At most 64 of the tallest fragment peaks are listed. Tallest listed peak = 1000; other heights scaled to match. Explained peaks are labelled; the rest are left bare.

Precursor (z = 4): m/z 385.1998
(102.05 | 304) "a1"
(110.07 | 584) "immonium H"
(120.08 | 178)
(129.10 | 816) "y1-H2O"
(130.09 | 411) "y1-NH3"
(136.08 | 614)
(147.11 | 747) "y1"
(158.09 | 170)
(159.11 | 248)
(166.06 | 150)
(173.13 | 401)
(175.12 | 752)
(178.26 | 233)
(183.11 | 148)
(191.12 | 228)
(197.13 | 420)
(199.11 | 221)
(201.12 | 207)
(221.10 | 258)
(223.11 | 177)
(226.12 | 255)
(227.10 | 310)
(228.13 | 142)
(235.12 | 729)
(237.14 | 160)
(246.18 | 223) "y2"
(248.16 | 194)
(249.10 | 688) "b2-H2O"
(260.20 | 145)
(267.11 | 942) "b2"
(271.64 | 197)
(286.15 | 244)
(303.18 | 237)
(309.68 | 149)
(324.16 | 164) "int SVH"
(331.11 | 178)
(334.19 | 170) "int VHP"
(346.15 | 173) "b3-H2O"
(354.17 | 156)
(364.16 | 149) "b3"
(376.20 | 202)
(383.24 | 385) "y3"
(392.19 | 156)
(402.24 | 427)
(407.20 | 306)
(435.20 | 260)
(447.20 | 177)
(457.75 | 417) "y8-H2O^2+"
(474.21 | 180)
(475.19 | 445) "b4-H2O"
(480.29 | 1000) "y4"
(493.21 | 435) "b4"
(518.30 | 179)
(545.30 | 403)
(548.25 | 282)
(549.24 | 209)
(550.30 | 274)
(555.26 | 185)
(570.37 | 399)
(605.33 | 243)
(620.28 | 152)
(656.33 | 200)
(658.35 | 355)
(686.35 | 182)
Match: EHPEIESVHPHVK
Confidence: 0.99
Elemental formula: C68H104N20O21
Error: +1.0 ppm
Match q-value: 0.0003
Measured neutral mass: 1536.770 Da
Residues whose order the peaks leave open: E1-H2, I5-H9

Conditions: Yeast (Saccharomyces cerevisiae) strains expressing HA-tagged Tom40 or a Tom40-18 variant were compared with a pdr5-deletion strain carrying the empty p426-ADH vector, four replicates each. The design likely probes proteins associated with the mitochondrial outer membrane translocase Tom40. Sample conditions: organism: Saccharomyces cerevisiae. Protein digestion was performed with trypsin. Precursors were fragmented using HCD.